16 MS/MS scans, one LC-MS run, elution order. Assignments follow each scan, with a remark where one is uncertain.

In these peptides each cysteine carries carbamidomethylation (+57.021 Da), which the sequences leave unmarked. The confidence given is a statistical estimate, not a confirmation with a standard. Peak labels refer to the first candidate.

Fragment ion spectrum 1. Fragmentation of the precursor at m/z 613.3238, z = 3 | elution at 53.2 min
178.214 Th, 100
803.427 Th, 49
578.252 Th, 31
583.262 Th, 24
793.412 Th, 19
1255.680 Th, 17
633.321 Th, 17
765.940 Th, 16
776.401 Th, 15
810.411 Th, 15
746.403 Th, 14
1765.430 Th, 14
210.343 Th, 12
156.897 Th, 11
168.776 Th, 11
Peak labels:
ion	m/z
y5	633.321
y6 +I	746.403
y7 +G	803.427
b6	583.262
Proposed peptides:
1. GHGPSFPLK[GG]GITEQQK (90%)
Chemical formula: C81H128N24O25
Matched intensity: 29%
Cleavages seen: 4 of 15
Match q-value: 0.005

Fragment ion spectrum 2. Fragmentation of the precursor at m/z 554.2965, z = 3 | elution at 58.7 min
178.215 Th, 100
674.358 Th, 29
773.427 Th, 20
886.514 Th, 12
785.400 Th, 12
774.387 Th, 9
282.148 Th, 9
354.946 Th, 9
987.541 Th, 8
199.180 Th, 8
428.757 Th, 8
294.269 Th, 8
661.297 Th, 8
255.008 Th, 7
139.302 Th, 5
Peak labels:
ion	m/z
y4	674.358
y5 +V	773.427
y6 +I	886.514
b6	661.297
a2	199.180
Proposed peptides:
1. LLDM[Oxidation]DGIIVEK[GG]QR with an M+1 precursor (90%)
Chemical formula: C70H122N20O24S
Matched intensity: 31%
Cleavages seen: 4 of 12
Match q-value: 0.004

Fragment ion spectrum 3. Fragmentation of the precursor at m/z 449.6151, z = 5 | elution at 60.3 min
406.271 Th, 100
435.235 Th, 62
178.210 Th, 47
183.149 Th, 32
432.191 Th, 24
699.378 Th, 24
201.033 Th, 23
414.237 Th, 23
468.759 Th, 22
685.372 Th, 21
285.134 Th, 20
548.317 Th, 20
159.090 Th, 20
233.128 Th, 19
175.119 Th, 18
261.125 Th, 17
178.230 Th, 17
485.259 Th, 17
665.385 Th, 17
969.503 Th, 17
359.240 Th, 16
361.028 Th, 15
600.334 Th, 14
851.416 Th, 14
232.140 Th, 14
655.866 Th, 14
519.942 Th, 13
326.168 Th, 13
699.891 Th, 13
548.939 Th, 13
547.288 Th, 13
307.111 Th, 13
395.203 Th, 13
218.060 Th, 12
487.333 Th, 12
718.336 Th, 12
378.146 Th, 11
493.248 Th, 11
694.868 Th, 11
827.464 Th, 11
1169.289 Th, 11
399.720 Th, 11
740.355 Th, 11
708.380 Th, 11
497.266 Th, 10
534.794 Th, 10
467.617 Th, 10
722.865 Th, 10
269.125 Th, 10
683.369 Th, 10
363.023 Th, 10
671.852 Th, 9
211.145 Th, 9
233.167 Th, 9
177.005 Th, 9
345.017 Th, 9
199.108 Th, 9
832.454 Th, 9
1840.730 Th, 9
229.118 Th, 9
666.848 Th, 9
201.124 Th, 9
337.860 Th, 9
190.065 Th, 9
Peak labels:
ion	m/z
y1 +R	175.119
y3 +PY	435.235
y4 +L	548.317
y5 +H	685.372
y6 +F	832.454
y7 +H	969.503
y7²⁺	485.259
y8²⁺ +V	534.794
y9²⁺ +K[GG]	655.866
y10²⁺ +S	699.378
y12³⁺ +SC	548.939
y13²⁺ +G	851.416
b2 +GC	218.060
a2	190.065
int PLN[Deamidated]	326.168
Proposed peptides:
1. GCPLN[Deamidated]GSCSK[GG]VHFHLPYR (90%)
Chemical formula: C97H146N30O28S2
Matched intensity: 26%
Cleavages seen: 12 of 17

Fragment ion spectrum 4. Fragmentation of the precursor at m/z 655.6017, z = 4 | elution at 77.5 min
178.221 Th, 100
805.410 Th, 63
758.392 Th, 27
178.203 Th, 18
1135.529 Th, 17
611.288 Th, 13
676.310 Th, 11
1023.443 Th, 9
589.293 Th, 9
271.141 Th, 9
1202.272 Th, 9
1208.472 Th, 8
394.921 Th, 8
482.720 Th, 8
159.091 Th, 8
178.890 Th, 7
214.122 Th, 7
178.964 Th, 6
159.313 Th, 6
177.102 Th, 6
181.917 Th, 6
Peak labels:
ion	m/z
y4	589.293
y5 +S	676.310
y10	1135.529
y14²⁺	758.392
Proposed peptides:
1. IHN[Deamidated]GQK[GG]LVVPGLLGSMALSNHYR (55%)
2. other (45%)

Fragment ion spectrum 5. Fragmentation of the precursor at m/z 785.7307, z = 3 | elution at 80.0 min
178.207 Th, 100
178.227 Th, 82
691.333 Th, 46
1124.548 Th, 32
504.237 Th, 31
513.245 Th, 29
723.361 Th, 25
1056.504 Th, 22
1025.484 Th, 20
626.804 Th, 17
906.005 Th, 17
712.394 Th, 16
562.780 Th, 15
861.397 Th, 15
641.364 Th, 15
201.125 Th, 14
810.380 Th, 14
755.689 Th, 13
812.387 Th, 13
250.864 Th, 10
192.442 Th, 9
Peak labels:
ion	m/z
b6	723.361
b9 +SSQ	1025.484
b9²⁺	513.245
b10 +V	1124.548
b10²⁺	562.780
b11²⁺ +Q	626.804
b12²⁺ +E	691.333
b9-H2O²⁺	504.237
int LS	201.125
Proposed peptides:
1. ATHYHLSSQVQEMAGK[GG]IDLL (90%)
Chemical formula: C102H163N29O33S
Matched intensity: 41%
Cleavages seen: 5 of 19
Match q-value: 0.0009

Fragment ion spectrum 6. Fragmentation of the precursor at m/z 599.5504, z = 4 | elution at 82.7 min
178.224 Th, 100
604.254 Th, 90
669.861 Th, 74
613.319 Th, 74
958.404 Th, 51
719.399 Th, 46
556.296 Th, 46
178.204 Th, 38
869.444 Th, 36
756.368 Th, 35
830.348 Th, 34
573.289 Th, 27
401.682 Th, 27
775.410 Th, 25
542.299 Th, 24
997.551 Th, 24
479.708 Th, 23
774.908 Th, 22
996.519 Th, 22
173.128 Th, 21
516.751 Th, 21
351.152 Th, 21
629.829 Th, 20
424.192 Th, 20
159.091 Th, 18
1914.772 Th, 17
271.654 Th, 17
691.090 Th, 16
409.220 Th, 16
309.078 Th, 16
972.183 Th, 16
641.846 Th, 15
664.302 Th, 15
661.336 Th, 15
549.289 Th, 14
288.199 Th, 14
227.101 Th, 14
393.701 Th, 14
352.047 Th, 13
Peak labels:
ion	m/z
y2 +IR	288.199
y6	756.368
y7 +I	869.444
y8²⁺ +K[GG]	556.296
y9²⁺ +N	613.319
y9³⁺	409.220
y10²⁺ +L	669.861
y11²⁺ +V	719.399
b5	604.254
b6²⁺ +P	351.152
b7 +E	830.348
b8 +Q	958.404
b8²⁺	479.708
y12-NH3²⁺	774.908
int PE	227.101
y12-NH3²⁺+i	775.410
Proposed peptides:
1. N[Deamidated]GHFFPEQVLNK[GG]IEDHSIR (90%)
Chemical formula: C106H159N31O33
Matched intensity: 54%
Cleavages seen: 10 of 18

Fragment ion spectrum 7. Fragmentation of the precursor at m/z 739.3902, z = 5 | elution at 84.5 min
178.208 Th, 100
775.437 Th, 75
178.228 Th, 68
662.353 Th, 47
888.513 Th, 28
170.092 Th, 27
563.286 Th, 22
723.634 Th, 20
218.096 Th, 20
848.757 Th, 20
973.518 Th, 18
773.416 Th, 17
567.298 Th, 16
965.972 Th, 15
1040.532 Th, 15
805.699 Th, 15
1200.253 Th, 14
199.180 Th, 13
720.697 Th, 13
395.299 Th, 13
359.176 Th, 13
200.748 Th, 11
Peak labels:
ion	m/z
y5	563.286
y6 +V	662.353
y7 +I	775.437
y8 +L	888.513
b3 +NML	359.176
a2	218.096
Proposed peptides:
1. NMLEAVHTIHQHGIVHSDLK[GG]PANFLIVDGMLK with an M+1 precursor (60%)
2. other (40%)

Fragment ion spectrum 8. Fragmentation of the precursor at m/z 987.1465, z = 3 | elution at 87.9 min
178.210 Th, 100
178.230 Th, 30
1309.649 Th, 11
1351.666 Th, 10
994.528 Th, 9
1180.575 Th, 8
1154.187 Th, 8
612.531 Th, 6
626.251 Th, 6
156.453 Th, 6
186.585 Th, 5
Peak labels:
ion	m/z
y8	994.528
y11 +SDI	1309.649
y20²⁺	1180.575
Proposed peptides:
1. QEPMLFALAICSQCSDISTK[GG]QAAFK with an M+1 precursor (50%)
2. QEPMLFALAICSQCSDISTKQAAFK[GG] with an M+1 precursor (5%)
3. other (45%)
Localization is not certain.

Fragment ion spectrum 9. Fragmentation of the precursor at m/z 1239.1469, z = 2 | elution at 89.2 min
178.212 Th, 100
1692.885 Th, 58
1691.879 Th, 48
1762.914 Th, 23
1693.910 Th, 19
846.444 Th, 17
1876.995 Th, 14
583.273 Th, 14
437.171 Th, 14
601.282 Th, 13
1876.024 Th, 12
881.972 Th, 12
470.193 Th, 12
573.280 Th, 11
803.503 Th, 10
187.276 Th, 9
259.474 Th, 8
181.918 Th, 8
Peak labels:
ion	m/z
y6	803.503
y14	1691.879
y14²⁺	846.444
y15 +A	1762.914
y15²⁺	881.972
y16 +I	1876.024
b6	601.282
b5-H2O	470.193
b6-H2O	583.273
y14+i	1692.885
Proposed peptides:
1. EVSDGIIAPGYEEEALTILSK[GG]K with an M+1 precursor (55%)
2. EVSDGIIAPGYEEEALTILSKK[GG] with an M+1 precursor (5%)
3. other (40%)
Localization is not certain.

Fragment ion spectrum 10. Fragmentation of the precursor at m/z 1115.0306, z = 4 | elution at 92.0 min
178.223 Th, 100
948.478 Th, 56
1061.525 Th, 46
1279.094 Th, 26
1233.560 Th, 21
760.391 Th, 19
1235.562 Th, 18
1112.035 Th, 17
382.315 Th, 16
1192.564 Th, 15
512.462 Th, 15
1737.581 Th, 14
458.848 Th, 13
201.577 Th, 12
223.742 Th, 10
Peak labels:
ion	m/z
y16²⁺	948.478
y18²⁺ +PE	1061.525
y19²⁺ +T	1112.035
y21²⁺ +SC	1235.562
y22²⁺ +S	1279.094
b5	760.391
Proposed peptides:
1. K[GG]CMLLPWAPTDMLDLSSCTPEPPAEHYQAILEENKEK with an M+1 precursor (60%)
2. other (40%)

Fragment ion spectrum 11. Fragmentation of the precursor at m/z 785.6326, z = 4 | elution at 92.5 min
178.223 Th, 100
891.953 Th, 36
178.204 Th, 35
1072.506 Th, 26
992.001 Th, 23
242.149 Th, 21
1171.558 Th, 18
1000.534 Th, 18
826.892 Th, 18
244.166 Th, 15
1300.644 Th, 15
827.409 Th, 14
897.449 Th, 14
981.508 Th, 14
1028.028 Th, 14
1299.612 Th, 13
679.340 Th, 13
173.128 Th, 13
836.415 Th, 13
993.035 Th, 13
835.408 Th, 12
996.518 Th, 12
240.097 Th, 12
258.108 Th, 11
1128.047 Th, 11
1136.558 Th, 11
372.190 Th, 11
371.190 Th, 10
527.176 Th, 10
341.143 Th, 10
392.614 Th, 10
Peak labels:
ion	m/z
y6	679.340
y9 +ETY	1072.506
y10 +V	1171.558
y11 +Q	1299.612
y14²⁺ +QEL	835.408
y15²⁺ +L	891.953
y17²⁺ +SI	992.001
b2 +EQ	258.108
y14-NH3²⁺	826.892
b2-H2O	240.097
b5-H2O	527.176
int LQE	371.190
Proposed peptides:
1. EQN[Deamidated]GDVK[GG]EAASILQELQVETYGSMEKK (90%)
Chemical formula: C132H215N35O51S
Matched intensity: 36%
Cleavages seen: 8 of 26

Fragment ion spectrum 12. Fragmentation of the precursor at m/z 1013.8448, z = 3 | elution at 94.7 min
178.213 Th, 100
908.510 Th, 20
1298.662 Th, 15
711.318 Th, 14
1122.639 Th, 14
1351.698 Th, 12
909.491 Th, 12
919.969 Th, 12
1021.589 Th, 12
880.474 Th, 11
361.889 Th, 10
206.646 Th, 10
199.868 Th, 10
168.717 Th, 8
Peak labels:
ion	m/z
y7	908.510
y8 +L	1021.589
y9 +T	1122.639
Proposed peptides:
1. MKFDIFEDYASPTTAAQTLLYTAAK[GG]K with an M+1 precursor (55%)
2. other (45%)

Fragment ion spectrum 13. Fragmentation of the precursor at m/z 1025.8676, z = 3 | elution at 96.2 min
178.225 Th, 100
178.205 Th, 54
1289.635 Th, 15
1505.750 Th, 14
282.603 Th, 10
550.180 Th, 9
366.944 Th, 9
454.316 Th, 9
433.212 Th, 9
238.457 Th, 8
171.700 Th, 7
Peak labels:
ion	m/z
y12	1289.635
y14 +SE	1505.750
b4	433.212
Proposed peptides:
1. GFVEIQTPK[GG]IISAASEGGANVFTVSYFK with an M+1 precursor (60%)
2. other (40%)

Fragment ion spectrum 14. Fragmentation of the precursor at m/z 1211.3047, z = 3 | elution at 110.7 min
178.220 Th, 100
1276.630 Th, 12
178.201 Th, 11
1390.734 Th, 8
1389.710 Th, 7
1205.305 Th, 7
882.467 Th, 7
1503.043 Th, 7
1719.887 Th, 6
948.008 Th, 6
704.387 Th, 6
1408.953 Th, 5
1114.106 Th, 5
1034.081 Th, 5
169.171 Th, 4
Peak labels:
ion	m/z
y5	704.387
y10	1276.630
y11 +L	1389.710
y14 +TTQ	1719.887
b17-NH3²⁺	948.008
precursor-NH3³⁺	1205.305
Proposed peptides:
1. QPTELDALVFGHLYTILTTQLTNDELSEK[GG]VK with an M+1 precursor (55%)
2. other (45%)

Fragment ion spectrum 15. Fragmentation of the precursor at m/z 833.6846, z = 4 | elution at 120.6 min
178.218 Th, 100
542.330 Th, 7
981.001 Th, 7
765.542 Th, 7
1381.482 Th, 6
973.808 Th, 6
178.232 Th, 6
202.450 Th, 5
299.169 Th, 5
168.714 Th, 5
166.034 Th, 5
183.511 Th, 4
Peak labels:
ion	m/z
y5	542.330
y17²⁺	981.001
b3 +NAI	299.169
Proposed peptides:
1. NAIQLLASFLANNPFSCK[GG]LSDADLAGPLQK with an M+1 precursor (55%)
2. other (45%)

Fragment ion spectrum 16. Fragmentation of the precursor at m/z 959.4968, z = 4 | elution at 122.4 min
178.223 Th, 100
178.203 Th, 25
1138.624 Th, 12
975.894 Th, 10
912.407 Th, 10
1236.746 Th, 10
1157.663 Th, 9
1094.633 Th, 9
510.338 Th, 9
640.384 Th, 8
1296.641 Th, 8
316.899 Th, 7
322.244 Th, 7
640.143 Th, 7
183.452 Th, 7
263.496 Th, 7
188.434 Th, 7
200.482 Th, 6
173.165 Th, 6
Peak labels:
ion	m/z
y6	640.384
y10	1236.746
y18²⁺	1094.633
b8	912.407
Proposed peptides:
1. EVWPEGDVFGSQDISPEEEIQLLK[GG]QILSAPLPR with an M+1 precursor (40%)
2. other (60%)

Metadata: The sample originates from Homo sapiens. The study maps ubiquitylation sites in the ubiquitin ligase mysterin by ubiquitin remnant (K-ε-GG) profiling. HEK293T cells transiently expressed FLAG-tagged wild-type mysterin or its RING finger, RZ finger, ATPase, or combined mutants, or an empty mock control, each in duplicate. Sample conditions: strain: HEK293T; material: cells; genotype: mysterin RING finger mutant (H4014N) overexpression; extract: K-ε-GG ubiquitin remnant peptide enrichment. Cleavage enzyme: trypsin. MS instrument: Orbitrap Fusion Lumos | fragmentation: HCD.